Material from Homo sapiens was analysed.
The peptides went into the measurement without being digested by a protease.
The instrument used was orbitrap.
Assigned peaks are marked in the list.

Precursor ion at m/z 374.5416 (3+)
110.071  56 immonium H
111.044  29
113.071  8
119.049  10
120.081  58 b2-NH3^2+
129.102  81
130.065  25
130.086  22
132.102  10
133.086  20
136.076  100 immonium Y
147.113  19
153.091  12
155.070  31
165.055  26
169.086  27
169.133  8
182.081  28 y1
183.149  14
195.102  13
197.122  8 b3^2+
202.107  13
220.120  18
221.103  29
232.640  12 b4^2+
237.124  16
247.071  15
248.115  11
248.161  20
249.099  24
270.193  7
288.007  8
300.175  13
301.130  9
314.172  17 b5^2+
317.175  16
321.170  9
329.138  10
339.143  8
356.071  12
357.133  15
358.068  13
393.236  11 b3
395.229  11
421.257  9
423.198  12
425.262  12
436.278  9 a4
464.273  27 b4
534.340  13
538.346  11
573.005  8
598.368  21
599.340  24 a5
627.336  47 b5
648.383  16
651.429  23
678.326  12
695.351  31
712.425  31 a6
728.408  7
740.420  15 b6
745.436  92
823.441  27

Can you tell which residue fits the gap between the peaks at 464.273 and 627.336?
Observed difference: 163.063. Matching residue: tyrosine (Y). Residue mass: 163.063.

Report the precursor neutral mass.
1120.603 Da, from (m/z − 1.00728) × 3.

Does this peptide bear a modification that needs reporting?
No, none.

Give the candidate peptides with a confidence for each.
* RVHAYIISY (99%)
Likely also present: LQHPNIVRF (3+, m/z 375.22): 421.257 y3, 534.340 y4, 648.383 y5, 745.436 y6